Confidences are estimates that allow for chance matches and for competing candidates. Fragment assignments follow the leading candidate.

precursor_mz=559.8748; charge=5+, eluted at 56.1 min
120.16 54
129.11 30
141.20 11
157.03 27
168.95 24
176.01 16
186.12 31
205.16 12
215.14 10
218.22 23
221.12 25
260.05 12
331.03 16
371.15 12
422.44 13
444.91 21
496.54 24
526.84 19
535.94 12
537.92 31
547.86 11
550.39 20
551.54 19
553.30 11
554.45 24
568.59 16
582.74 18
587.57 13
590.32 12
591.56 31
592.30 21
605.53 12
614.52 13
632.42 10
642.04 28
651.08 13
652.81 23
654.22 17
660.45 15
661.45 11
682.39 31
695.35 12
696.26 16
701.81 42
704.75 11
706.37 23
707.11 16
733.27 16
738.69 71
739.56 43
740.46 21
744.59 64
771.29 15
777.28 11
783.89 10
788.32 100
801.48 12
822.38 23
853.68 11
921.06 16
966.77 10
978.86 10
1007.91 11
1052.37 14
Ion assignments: imm. F = 120.16, y1-H2O = 129.11, b2 = 186.12, y2 = 218.22, y12(2+) or b16(3+) = 642.04, y18(3+) = 701.81, y13(2+) = 706.37, y7 = 744.59, y14(2+) = 771.29, y20(3+) = 788.32, y16(2+) = 921.06, y17(2+) = 978.86, y18(2+) = 1052.37
Top candidate: ANFTMQFDHYEEVPRGEADKVIAK
How sure: very high, 99%
Also possible: none found
Modifications: none
Elemental formula: C124H187N33O39S
Theoretical neutral mass: 2794.3385 Da
Precursor mass error: -0.3 ppm
Matched intensity: 33%
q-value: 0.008
Observed mass: 2794.338 Da

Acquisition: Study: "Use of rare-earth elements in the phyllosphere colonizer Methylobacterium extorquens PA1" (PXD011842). The sample was obtained from Methylorubrum extorquens PA1. Recorded for this sample: strain: PA1; material: bacterial cells. Proteins were proteolysed with trypsin. MS instrument: Orbitrap Fusion | fragmentation: HCD. Fragment tolerance: 0.5 m/z.